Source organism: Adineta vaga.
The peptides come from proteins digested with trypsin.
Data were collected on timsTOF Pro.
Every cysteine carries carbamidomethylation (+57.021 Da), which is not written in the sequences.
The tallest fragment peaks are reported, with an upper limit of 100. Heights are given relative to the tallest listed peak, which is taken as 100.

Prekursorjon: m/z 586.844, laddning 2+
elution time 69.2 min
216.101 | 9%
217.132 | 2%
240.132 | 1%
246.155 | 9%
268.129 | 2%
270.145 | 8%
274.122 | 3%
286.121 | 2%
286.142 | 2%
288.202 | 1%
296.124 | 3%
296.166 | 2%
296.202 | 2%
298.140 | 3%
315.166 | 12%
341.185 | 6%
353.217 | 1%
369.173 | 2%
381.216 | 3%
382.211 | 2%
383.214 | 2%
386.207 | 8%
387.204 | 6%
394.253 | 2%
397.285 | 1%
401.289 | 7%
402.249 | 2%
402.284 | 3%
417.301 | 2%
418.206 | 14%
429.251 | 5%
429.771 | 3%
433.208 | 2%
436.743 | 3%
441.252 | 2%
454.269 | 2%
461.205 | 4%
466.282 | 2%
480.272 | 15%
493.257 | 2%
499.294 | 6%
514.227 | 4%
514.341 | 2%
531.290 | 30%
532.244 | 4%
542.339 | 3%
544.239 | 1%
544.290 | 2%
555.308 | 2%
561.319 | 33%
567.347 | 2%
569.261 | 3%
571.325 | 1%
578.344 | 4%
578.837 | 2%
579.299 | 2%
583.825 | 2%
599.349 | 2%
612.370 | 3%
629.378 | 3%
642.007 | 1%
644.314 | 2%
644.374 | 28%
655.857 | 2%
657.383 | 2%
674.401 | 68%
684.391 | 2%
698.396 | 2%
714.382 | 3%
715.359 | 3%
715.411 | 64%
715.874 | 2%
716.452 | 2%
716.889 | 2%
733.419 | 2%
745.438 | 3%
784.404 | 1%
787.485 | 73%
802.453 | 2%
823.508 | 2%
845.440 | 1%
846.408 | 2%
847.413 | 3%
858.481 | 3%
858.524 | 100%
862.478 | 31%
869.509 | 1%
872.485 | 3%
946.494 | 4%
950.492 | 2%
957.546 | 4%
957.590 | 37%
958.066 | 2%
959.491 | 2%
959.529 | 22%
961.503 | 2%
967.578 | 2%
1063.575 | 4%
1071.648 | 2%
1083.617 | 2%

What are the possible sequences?
  TNVALLCILR, 0.99

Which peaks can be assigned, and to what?
288.202: y2
401.289: y3
561.319: y4
674.401: y5
787.485: y6
394.253: y6++
858.524: y7
429.771: y7++
957.590: y8
1071.648: y9
216.101: b2
315.166: b3
386.207: b4
499.294: b5
612.370: b6
544.290: y4-NH3
657.383: y5-NH3
298.140: b3-NH3
369.173: b4-NH3
274.122: internal-LC
387.204: internal-LLC
397.285: internal-VALL